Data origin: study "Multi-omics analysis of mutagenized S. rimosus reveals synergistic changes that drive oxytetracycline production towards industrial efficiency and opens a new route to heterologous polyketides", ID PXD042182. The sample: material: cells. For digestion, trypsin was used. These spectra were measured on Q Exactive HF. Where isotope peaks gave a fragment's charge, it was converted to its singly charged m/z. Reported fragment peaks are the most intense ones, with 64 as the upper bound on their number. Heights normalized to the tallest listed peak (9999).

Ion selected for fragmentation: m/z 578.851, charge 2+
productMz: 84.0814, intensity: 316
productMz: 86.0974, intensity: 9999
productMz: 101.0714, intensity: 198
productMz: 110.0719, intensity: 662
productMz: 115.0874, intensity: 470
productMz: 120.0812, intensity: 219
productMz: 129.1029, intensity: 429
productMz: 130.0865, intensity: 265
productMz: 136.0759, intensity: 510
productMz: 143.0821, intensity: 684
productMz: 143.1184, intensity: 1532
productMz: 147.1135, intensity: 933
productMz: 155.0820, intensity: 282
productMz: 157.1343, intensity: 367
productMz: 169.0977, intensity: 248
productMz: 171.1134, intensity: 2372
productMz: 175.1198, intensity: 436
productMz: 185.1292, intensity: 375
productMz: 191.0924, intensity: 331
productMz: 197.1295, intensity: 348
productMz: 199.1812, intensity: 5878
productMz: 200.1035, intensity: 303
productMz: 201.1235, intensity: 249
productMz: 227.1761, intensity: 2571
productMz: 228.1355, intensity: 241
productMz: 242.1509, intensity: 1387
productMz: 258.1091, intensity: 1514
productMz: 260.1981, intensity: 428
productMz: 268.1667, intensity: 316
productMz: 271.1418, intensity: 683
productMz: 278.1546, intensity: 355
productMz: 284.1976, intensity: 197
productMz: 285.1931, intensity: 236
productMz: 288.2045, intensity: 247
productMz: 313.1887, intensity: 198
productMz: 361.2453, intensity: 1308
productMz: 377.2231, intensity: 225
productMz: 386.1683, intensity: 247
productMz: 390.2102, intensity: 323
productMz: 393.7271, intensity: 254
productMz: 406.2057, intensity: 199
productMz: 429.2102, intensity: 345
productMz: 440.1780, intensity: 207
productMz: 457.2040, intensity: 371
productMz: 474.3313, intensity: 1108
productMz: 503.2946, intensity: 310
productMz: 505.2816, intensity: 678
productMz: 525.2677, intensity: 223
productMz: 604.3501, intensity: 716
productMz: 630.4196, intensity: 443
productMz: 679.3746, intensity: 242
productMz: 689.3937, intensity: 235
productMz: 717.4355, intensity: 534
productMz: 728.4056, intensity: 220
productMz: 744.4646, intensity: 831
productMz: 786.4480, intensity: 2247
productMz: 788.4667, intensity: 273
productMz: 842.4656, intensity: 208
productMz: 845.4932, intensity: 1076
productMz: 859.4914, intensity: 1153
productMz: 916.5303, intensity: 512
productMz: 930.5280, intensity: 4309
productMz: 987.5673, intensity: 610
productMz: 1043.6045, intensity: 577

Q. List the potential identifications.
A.
#1 LLADNGVITLK | 0.99

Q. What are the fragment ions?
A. 86.0974 = imm(L/I), 199.1812 = a2, 930.5280 = y9, 227.1761 = b2, 361.2453 = y3, 859.4914 = y8, 474.3313 = y4, 147.1135 = y1, 744.4646 = y7, 271.1418 = int. NGV, 1043.6045 = y10, 630.4196 = y6, 129.1029 = y1-H2O, 260.1981 = y2, 185.1292 = int. LA, 157.1343 = int. LA-CO, 84.0814 = imm(K-NH3), 130.0865 = y1-NH3, 386.1683 = int. DNGV, 842.4656 = y8-NH3

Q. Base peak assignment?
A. For m/z 86.0974, the assignment is imm(L/I): the immonium ion of leucine or isoleucine.

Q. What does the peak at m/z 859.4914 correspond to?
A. mz=859.4914; ion=y8; description=the last 8 residues (DNGVITLK), charge 1+

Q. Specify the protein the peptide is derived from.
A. Lipoprotein (SRIMR7_33985, A0ABY3ZBL7), residues 159 to 169.